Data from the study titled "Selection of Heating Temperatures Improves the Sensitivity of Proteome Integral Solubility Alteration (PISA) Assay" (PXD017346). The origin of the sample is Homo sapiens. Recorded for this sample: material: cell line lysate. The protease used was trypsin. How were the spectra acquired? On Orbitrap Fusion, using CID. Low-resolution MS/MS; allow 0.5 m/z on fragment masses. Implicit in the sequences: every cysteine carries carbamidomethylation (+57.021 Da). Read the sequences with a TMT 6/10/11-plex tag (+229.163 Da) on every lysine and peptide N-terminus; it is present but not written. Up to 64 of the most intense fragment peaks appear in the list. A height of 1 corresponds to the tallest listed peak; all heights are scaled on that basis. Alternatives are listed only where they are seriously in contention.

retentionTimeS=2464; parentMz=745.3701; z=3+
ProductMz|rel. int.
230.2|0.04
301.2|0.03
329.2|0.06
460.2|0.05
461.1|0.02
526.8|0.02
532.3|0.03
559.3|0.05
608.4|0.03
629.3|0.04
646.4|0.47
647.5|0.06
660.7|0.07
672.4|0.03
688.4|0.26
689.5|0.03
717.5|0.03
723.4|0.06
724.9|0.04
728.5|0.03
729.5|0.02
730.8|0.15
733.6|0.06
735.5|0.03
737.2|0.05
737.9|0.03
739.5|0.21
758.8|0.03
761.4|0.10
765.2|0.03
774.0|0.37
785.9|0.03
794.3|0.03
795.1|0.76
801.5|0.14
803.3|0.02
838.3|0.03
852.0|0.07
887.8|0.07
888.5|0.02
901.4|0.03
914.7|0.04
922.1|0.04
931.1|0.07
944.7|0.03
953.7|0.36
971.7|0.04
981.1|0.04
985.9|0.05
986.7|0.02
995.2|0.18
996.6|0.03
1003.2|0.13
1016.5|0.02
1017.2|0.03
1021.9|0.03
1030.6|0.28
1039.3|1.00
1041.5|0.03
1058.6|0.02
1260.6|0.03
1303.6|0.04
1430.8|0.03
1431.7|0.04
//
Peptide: VMVELLGSYTEDNASQAR and a sodium ion in place of a proton (+21.982 Da), position not fixed by the fragments
Match confidence: high, 90%
Protein's organism: Homo sapiens
Identified fragments:
m/z 795.1: b12^2+
m/z 646.4: y6
m/z 774.0: y14^2+
m/z 953.7: y17^2+
m/z 1030.6: b17^2+ or a8
m/z 688.4: b4
m/z 739.5: precursor-H2O^3+
m/z 995.2: b16^2+
m/z 801.5: b5
m/z 761.4: y7
m/z 852.0: b13^2+
m/z 931.1: b15^2+
m/z 660.7: y12^2+
m/z 329.2: b1
m/z 647.5: y6 M+1
m/z 460.2: b2
m/z 559.3: b3
m/z 914.7: b6
m/z 629.3: y6-NH3
m/z 971.7: b7
m/z 728.5: b11-H2O^2+
m/z 689.5: b4 M+1
m/z 301.2: a1
m/z 532.3: y5
m/z 785.9: b12-H2O^2+
m/z 717.5: y13^2+
m/z 1058.6: b8